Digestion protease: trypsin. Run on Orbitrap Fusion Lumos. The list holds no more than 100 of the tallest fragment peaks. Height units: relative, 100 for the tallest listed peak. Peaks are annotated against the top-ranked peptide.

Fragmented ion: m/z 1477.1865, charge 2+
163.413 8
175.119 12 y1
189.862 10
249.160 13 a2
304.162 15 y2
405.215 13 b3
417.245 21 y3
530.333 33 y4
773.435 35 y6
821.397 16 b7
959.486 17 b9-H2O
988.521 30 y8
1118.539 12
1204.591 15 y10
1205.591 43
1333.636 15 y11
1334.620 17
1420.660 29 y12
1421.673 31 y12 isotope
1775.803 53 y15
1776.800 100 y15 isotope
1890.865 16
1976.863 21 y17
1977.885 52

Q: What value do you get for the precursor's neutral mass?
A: Neutral mass = 2 × (m/z − 1.00728) = 2952.358 Da.

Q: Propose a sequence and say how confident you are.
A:
#1 YLQTSLDGVSNPEESESESQGWLLER (confidence 99%)

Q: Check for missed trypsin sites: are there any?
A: Missed cleavages: none.

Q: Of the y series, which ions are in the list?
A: y1, y2, y3, y4, y6, y8, y10, y11, y12, y15 and y17.

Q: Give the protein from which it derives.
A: Peripherin-2 (PRPH2, P23942), residues 285 to 310.

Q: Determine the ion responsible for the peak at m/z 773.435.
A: At m/z 773.435 the ion is y6, which denotes the last 6 residues (GWLLER), charge 1+.